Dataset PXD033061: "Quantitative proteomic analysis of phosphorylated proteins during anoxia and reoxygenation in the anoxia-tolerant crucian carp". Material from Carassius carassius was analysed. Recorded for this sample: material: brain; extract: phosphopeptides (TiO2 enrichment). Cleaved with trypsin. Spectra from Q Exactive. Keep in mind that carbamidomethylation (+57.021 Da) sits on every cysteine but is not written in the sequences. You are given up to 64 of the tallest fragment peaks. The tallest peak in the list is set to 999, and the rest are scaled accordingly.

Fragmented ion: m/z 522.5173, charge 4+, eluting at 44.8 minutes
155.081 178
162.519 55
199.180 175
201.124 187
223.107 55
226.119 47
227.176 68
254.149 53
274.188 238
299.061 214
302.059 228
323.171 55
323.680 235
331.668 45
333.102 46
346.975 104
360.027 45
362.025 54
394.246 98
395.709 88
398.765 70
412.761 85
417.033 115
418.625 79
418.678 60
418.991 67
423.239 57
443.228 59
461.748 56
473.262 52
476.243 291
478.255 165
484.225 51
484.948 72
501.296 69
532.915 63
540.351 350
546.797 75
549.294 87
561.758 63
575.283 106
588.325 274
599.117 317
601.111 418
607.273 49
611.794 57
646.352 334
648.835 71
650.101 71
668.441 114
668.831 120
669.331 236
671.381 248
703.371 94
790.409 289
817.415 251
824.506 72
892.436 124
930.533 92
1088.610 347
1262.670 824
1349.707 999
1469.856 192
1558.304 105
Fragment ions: 540.351 -> y5, 668.441 -> y6, 930.533 -> y8, 501.296 -> y9^2+, 1088.610 -> y10, 588.325 -> y11^2+, 1262.670 -> y12, 1349.707 -> y13, 155.081 -> b2, 254.149 -> b3, 575.283 -> b6, 394.246 -> internal-KPPA
Candidate: GPVFSSYSSSSAFDKPPAKK
Reliability: 99%
Modified residues: none; Precursor mass error: +1.4 ppm; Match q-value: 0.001